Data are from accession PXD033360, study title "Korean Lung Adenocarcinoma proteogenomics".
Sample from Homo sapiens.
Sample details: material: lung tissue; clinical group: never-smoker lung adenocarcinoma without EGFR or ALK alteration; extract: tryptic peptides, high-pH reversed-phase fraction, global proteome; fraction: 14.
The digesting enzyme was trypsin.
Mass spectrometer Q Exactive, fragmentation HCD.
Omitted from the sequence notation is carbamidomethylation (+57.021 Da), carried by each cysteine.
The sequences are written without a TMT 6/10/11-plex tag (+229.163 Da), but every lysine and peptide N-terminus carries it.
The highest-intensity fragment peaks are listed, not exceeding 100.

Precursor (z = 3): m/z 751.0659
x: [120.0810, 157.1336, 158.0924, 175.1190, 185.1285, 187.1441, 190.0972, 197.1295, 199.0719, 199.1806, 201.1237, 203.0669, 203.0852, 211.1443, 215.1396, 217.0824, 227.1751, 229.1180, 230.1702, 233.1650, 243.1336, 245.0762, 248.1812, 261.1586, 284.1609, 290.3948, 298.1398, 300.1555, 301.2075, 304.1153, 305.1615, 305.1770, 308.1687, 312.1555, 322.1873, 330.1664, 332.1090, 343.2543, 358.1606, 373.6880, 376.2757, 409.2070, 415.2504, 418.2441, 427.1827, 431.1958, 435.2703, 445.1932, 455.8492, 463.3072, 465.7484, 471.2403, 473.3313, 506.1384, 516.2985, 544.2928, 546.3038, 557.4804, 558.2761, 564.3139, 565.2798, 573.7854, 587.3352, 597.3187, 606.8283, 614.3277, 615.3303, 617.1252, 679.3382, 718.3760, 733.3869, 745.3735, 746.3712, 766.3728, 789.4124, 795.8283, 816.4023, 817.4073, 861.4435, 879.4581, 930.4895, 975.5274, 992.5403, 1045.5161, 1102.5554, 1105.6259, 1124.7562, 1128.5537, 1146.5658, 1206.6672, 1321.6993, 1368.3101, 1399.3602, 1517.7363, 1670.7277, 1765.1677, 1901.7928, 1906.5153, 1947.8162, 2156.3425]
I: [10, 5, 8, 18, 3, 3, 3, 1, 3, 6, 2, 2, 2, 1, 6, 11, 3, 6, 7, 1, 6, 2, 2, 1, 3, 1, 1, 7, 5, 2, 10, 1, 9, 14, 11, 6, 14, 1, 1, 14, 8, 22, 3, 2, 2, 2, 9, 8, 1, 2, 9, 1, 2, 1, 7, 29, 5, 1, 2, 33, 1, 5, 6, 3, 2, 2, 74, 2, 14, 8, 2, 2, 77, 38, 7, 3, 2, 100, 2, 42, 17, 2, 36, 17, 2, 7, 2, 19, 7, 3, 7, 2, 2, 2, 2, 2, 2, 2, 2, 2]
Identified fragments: 175.12 [y1], 322.19 [y2], 435.27 [y3], 564.31 [y4], 679.34 [y5], 766.37 [y6], 879.46 [y7], 992.54 [y8], 1105.63 [y9], 1206.67 [y10], 1321.70 [y11], 301.21 [b1], 415.25 [b2], 544.29 [b3], 615.33 [b4], 746.37 [b5], 817.41 [b6], 930.49 [b7], 1045.52 [b8], 1146.57 [b9], 158.09 [y1-NH3], 305.16 [y2-NH3], 418.24 [y3-NH3], 546.30 [y4-H2O], 861.44 [y7-H2O], 597.32 [b4-H2O], 1128.55 [b9-H2O], 516.30 [a3], 587.34 [a4], 718.38 [a5], 789.41 [a6], 157.13 [internal AI-CO], 185.13 [internal AI], 187.14 [internal TL-CO], 197.13 [internal TL-H2O], 199.07 [internal DT-H2O], 199.18 [internal LL-CO], 201.12 [internal IS], 203.07 [internal SD], 203.09 [internal AM], 215.14 [internal TL], 217.08 [internal DT], 227.18 [internal LL], 229.12 [internal ID], 233.17 [internal LF-CO], 243.13 [internal EL], 245.08 [internal DE], 261.16 [internal LF], 300.16 [internal AID], 312.16 [internal IDT-H2O], 330.17 [internal IDT], 332.11 [internal SDE], 358.16 [internal DEL], 431.20 [internal MAID], 445.19 [internal ISDE], 120.08 [F immonium], 230.17 [intact tag]
Best hit: ANEAMAIDTLLISDELFR
Probability correct: 99%
PTMs: only the fixed ones; Monoisotopic mass: 2250.1769 Da; Precursor mass error: -0.4 ppm; Intensity explained: 85%; Bond coverage: 17 of 17; Protein: Protein pelota homolog (PELO, Q9BRX2); Measured neutral mass: 2250.176 Da; Stretches of unproven order: none